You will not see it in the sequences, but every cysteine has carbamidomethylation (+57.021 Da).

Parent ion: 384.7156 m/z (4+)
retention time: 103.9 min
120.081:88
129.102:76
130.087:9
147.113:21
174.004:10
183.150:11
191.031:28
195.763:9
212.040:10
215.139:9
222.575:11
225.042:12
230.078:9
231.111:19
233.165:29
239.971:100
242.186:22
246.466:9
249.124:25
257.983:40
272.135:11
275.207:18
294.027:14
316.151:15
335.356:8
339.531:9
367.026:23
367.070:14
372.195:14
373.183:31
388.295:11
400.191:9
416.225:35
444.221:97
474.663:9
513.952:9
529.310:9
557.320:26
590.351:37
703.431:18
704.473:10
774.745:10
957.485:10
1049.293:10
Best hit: RDTAIEFLSDLKK
Certainty: secure, 99%
Modified residues: none
Precursor mass error: -1.4 ppm
Explained intensity: 46%
Protein's organism: Leishmania tarentolae
Precursor neutral mass: 1534.833 Da
Order not shown by the fragments: R1-D2, I5-F7, S9-D10
Fragment matches: 147.11 [y1] | 275.21 [y2] | 388.30 [y3] | 590.35 [y5] | 703.43 [y6] | 272.14 [b2] | 373.18 [b3] | 444.22 [b4] | 129.10 [y1-H2O] | 130.09 [y1-NH3] | 416.23 [a4] | 316.15 [int(LSD)] | 120.08 [imm(F)]

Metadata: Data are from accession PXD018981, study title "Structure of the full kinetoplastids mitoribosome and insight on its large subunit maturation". The study's record names Leishmania tarentolae and Trypanosoma cruzi cruzi. Proteolysis: trypsin. Which instrument and fragmentation? Q Exactive and HCD.